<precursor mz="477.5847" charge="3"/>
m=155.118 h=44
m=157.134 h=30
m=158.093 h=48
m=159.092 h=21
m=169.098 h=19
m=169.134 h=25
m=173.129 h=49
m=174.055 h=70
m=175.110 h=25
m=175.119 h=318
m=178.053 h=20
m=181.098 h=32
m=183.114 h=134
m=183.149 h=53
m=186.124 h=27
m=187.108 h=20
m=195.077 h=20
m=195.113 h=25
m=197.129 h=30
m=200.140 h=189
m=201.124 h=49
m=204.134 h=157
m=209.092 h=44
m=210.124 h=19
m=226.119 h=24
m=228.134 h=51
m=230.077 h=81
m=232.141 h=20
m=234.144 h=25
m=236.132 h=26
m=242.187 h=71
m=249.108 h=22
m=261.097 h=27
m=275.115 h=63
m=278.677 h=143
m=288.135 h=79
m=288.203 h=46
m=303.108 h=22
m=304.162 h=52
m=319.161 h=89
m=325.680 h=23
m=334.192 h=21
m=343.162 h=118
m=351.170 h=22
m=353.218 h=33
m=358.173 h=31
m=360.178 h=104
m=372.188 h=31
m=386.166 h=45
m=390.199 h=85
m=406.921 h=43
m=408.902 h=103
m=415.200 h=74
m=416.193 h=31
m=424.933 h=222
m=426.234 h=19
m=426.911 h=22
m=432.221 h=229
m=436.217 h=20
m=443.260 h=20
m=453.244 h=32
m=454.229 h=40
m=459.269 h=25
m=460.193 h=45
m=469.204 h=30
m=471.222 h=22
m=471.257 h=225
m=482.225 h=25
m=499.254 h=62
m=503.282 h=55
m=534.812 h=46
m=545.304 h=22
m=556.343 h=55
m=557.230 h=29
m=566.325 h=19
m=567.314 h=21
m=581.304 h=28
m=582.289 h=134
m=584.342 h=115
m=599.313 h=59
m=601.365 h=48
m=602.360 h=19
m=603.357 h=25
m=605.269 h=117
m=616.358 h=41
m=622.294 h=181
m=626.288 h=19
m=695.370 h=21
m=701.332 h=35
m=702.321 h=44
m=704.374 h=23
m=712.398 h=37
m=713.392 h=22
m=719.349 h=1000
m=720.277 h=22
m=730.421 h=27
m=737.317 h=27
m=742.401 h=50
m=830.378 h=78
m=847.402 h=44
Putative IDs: {"LKNDIQPW(kyn)QER": "90%"}
Modifications: oxidation to kynurenine on W8
Chemical formula: C62H99N19O20
Mass error: +0.6 ppm
Backbone bonds with an ion: 8 of 10
Protein match: Photosystem II CP43 reaction center protein (psbC, P10898)
Protein positions: 368-378
Neutral mass: 1429.732 Da
Stretches of unproven order: L1-K2, N3-D4
Matched peaks: 158.093 [y1-NH3], 159.092 [imm W], 175.119 [y1], 226.119 [int. QP], 230.077 [int. ND], 236.132 [b4²⁺], 242.187 [b2], 288.135 [int. PW(kyn)], 304.162 [y2], 343.162 [int. NDI], 351.170 [y5-H2O²⁺], 358.173 [int. KND], 360.178 [y5²⁺], 416.193 [int. QPW(kyn)], 432.221 [y3], 443.260 [a4], 453.244 [b4-H2O], 454.229 [b4-NH3], 471.222 [int. NDIQ], 471.257 [b4], 556.343 [a5], 566.325 [b5-H2O], 567.314 [b5-NH3], 584.342 [b5], 605.269 [y4-NH3], 622.294 [y4], 695.370 [b6-NH3], 701.332 [y5-H2O], 702.321 [y5-NH3], 712.398 [b6], 719.349 [y5], 830.378 [y6-NH3], 847.402 [y6]

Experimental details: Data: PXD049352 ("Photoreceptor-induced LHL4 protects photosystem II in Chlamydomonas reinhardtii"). Organism of origin: Chlamydomonas reinhardtii. The study examines how the LHC-like protein LHL4, induced by UV-B and blue light photoreceptor signalling in Chlamydomonas reinhardtii, protects photosystem II under light stress. Crosslinking mass spectrometry was applied to LHL4-containing blue native gel bands from thylakoids to map its interaction with monomeric photosystem II core complexes. Protein cleavage by trypsin. Mass spectrometer: Orbitrap Exploris 480.